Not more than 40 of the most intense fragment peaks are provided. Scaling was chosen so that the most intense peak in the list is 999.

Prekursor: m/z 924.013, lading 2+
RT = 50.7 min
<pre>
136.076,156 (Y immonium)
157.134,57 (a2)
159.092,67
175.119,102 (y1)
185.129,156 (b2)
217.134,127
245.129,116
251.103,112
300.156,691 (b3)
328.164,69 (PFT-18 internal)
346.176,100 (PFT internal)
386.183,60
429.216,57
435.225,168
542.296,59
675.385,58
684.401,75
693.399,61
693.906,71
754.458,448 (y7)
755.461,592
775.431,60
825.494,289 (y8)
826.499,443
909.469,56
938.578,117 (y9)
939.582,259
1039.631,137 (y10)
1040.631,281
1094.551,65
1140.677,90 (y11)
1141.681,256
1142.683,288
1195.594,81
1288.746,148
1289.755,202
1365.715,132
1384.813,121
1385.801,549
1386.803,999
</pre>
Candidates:
#1 IADYPFTTLAPNLGVVR, 99%
Mods: none; Theoretical neutral mass: 1845.9989 Da; Share of listed intensity explained: 30%; Backbone bonds with an ion: 8 of 16; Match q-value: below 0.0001; Precursor neutral mass: 1846.011 Da

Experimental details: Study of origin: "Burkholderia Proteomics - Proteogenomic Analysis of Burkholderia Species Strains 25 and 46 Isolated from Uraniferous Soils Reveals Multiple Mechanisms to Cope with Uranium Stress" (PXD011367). The sample was sourced from Burkholderia sp. H5.7(2011). Sample details: strain: SRS-46; genome: SAMN08567954; material: cells; treatment: untreated (no uranium); dose: 0 µM uranium; time: 1 day; medium: 4 M medium with 0.04% yeast extract. enzyme=trypsin. Instrument for these spectra: Q Exactive.